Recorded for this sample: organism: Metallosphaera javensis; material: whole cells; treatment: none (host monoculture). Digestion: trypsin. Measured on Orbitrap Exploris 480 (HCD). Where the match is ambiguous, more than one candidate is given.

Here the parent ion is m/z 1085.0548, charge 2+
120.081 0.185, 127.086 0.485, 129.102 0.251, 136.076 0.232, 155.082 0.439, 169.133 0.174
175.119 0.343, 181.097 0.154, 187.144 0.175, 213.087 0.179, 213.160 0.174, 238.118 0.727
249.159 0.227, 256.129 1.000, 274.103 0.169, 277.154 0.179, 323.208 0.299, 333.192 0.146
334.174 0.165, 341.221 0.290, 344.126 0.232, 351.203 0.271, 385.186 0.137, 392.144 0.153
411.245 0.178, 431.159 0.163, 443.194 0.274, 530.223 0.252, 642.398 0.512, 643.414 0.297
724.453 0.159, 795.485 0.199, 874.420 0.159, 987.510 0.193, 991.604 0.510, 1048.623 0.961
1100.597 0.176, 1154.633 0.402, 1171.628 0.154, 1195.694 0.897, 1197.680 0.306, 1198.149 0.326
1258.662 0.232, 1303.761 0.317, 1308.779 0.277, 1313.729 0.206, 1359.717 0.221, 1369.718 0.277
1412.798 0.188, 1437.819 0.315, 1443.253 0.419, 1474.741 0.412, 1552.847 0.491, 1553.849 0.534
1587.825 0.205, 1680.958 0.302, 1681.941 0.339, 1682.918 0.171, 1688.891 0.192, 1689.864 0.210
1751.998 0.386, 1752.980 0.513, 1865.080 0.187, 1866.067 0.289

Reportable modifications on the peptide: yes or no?
No, none.

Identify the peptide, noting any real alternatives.
YLGFTIDTSALLQEAEEIR
ID confidence: very strong

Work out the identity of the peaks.
120.081 immonium F
136.076 immonium Y
175.119 y1
249.159 a2
277.154 b2
334.174 b3
874.420 y7
987.510 y8
1100.597 y9
1171.628 y10
1258.662 y11
1359.717 y12
1474.741 y13
1587.825 y14
1688.891 y15

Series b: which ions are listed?
b2 and b3.

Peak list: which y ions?
y1, y7, y8, y9, y10, y11, y12, y13, y14 and y15.

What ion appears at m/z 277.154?
The signal at m/z 277.154 corresponds to b2, namely the first 2 residues (YL), charge 1+.